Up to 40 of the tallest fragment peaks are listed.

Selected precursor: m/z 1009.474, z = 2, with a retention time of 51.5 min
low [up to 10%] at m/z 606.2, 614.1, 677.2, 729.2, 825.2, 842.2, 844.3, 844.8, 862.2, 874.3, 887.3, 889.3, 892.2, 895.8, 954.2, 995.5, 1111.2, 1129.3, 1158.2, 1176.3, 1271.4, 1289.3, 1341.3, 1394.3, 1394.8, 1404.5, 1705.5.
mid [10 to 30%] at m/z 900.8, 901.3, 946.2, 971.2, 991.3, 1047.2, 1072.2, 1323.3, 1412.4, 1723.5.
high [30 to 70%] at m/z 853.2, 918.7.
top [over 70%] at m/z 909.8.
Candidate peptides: {"ANLWEDLETGPDAPDVIY": "99%"}
Modified residues: none | Explained intensity: 45% | Bonds covered: 9 of 17 | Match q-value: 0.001 | Species: Halobacterium salinarum | Peptide ends: one end was not made by the enzyme
Identified fragments:
606.2 → y5
614.1 → b5
677.2 → y6
729.2 → b6
825.2 → b7-NH3
842.2 → b7
889.3 → y8
946.2 → y9
954.2 → b8-NH3
971.2 → b8
1047.2 → y10
1072.2 → b9
1111.2 → b10-H2O
1129.3 → b10
1158.2 → y11-H2O
1176.3 → y11
1271.4 → y12-H2O
1289.3 → y12
1323.3 → b12-H2O
1341.3 → b12
1394.3 → b13-H2O
1404.5 → y13
1412.4 → b13
1705.5 → b16-H2O
1723.5 → b16

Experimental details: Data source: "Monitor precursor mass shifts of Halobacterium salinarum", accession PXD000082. Species in the dataset: Halobacterium salinarum and Homo sapiens. Proteins were digested with trypsin. Instrument used: LTQ Orbitrap. Fragmentation used: CID. Fragment masses are of low resolution, good to about 0.5 m/z.